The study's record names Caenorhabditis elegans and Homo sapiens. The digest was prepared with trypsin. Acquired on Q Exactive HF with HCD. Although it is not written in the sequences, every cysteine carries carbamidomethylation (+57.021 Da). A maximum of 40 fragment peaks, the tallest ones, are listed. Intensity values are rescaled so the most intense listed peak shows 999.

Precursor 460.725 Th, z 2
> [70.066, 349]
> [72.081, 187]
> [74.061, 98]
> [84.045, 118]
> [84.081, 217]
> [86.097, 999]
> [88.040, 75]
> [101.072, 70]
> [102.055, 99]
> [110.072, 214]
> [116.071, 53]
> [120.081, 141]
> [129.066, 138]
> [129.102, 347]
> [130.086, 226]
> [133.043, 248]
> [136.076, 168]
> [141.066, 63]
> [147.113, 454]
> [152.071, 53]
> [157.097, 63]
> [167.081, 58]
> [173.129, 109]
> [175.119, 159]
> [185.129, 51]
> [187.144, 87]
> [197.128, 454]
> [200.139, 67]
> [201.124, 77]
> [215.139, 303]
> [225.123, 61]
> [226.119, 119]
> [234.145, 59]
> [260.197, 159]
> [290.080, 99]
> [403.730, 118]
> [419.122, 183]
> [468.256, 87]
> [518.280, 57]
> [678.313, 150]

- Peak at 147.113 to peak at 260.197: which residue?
  A gap of 113.084 fits leucine or isoleucine (L/I), residue mass 113.084.

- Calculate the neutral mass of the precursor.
  Evaluating 2 × (m/z − 1.00728) gives 919.435 Da.

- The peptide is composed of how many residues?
  It has 7 residues.

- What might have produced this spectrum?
  EICEELK, probability 0.98

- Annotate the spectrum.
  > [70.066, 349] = unassigned
> [72.081, 187] = unassigned
> [74.061, 98] = unassigned
> [84.045, 118] = imm E-H2O
> [84.081, 217] = imm K-NH3
> [86.097, 999] = imm L/I
> [88.040, 75] = unassigned
> [101.072, 70] = unassigned
> [102.055, 99] = a_1
> [110.072, 214] = unassigned
> [116.071, 53] = unassigned
> [120.081, 141] = unassigned
> [129.066, 138] = unassigned
> [129.102, 347] = y_1-H2O
> [130.086, 226] = y_1-NH3
> [133.043, 248] = imm C(cam)
> [136.076, 168] = unassigned
> [141.066, 63] = unassigned
> [147.113, 454] = y_1
> [152.071, 53] = unassigned
> [157.097, 63] = unassigned
> [167.081, 58] = unassigned
> [173.129, 109] = unassigned
> [175.119, 159] = unassigned
> [185.129, 51] = unassigned
> [187.144, 87] = unassigned
> [197.128, 454] = unassigned
> [200.139, 67] = unassigned
> [201.124, 77] = unassigned
> [215.139, 303] = a_2
> [225.123, 61] = b_2-H2O
> [226.119, 119] = unassigned
> [234.145, 59] = unassigned
> [260.197, 159] = y_2
> [290.080, 99] = unassigned
> [403.730, 118] = unassigned
> [419.122, 183] = int(CEE)
> [468.256, 87] = unassigned
> [518.280, 57] = y_4
> [678.313, 150] = y_5

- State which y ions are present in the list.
  y1, y2, y4 and y5.

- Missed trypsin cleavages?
  None.